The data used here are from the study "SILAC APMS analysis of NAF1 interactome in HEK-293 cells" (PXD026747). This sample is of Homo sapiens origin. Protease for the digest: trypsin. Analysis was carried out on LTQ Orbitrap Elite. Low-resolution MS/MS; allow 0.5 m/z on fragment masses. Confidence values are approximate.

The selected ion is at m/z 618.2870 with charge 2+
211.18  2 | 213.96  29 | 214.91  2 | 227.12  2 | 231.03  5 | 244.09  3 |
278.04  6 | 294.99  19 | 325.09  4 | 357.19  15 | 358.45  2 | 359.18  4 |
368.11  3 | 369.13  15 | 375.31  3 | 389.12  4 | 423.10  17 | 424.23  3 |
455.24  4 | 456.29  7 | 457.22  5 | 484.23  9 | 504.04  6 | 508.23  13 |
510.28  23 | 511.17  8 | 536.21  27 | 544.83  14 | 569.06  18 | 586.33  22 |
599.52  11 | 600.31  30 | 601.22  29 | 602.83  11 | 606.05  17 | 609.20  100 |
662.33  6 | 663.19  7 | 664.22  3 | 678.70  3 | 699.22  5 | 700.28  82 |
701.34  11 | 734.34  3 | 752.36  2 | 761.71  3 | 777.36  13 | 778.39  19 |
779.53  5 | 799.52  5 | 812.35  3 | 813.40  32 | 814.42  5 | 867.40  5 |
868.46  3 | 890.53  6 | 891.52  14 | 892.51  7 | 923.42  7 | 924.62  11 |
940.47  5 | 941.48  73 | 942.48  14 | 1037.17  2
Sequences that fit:
1) FM(ox)QISEDSTR(+6) | 99%
Modifications: oxidation on M2 and a heavy SILAC label on R10
Calculated mass: 1234.5595 Da
Precursor mass error: -0.1 ppm
Source protein: SLIT-ROBO Rho GTPase-activating protein 1 (SRGAP1, Q7Z6B7)
Residues the ladder does not order: S5-E6, S8-R10
Ions assigned:
211.18  2 [n/a] | 213.96  29 [n/a] | 214.91  2 [n/a] | 227.12  2 [n/a] | 231.03  5 [n/a] | 244.09  3 [n/a] |
278.04  6 [n/a] | 294.99  19 [b2] | 325.09  4 [n/a] | 357.19  15 [n/a] | 358.45  2 [n/a] | 359.18  4 [n/a] |
368.11  3 [n/a] | 369.13  15 [y3] | 375.31  3 [n/a] | 389.12  4 [n/a] | 423.10  17 [b3] | 424.23  3 [b3 isotope] |
455.24  4 [n/a] | 456.29  7 [n/a] | 457.22  5 [n/a] | 484.23  9 [y4] | 504.04  6 [n/a] | 508.23  13 [a4] |
510.28  23 [n/a] | 511.17  8 [n/a] | 536.21  27 [b4] | 544.83  14 [y9++] | 569.06  18 [n/a] | 586.33  22 [n/a] |
599.52  11 [n/a] | 600.31  30 [n/a] | 601.22  29 [n/a] | 602.83  11 [n/a] | 606.05  17 [n/a] | 609.20  100 [p-H2O++] |
662.33  6 [n/a] | 663.19  7 [n/a] | 664.22  3 [n/a] | 678.70  3 [n/a] | 699.22  5 [n/a] | 700.28  82 [y6] |
701.34  11 [y6 isotope] | 734.34  3 [b6-H2O] | 752.36  2 [b6] | 761.71  3 [n/a] | 777.36  13 [n/a] | 778.39  19 [n/a] |
779.53  5 [n/a] | 799.52  5 [n/a] | 812.35  3 [n/a] | 813.40  32 [y7] | 814.42  5 [y7 isotope] | 867.40  5 [b7] |
868.46  3 [b7 isotope] | 890.53  6 [n/a] | 891.52  14 [n/a] | 892.51  7 [n/a] | 923.42  7 [y8-H2O] | 924.62  11 [n/a] |
940.47  5 [n/a] | 941.48  73 [y8] | 942.48  14 [y8 isotope] | 1037.17  2 [n/a]